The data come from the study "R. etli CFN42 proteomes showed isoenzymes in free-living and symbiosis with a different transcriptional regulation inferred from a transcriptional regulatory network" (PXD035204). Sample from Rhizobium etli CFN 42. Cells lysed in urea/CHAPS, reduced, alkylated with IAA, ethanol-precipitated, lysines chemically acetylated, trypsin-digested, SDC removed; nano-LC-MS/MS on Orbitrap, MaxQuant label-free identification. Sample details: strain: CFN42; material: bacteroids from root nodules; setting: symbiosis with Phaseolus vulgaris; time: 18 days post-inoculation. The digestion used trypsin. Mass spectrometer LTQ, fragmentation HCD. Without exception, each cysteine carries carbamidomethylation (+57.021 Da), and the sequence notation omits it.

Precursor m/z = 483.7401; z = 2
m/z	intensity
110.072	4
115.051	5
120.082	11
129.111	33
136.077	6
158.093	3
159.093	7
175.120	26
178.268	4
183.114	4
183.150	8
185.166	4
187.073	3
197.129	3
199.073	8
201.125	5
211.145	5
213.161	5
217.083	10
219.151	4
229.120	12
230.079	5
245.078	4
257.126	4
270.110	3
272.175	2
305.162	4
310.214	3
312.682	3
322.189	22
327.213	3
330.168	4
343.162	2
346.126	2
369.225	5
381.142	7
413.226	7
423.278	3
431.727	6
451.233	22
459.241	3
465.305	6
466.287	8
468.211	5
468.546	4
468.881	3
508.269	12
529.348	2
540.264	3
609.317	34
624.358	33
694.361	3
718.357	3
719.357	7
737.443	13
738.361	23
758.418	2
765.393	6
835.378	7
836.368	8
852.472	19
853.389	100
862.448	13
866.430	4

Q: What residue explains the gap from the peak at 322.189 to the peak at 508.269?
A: Observed difference: 186.080. Matching residue: tryptophan (W). Residue mass: 186.079.

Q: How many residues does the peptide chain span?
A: 7 residues.

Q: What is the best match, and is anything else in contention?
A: LN[+0.9840]ETWFR
Confidence: almost certain, 99%
Not ruled out: none

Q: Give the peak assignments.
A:
120.082	F immonium
158.093	y1-NH3
159.093	W immonium
175.120	y1
201.125	a2
217.083	int N[+0.9840]E-CO
229.120	b2
245.078	int N[+0.9840]E
305.162	y4++
322.189	y2
330.168	a3
346.126	int N[+0.9840]ET
508.269	y3
609.317	y4
738.361	y5
835.378	y6-H2O
836.368	y6-NH3
853.389	y6

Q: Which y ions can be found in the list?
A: y1, y2, y3, y4, y5 and y6.

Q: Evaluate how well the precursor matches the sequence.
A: By calculation the m/z is 483.7376, which means an error of +5.1 ppm.

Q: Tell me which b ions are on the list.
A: b2.

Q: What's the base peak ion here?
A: You are looking at y6 at m/z 853.389, which corresponds to the last 6 residues (NETWFR), charge 1+.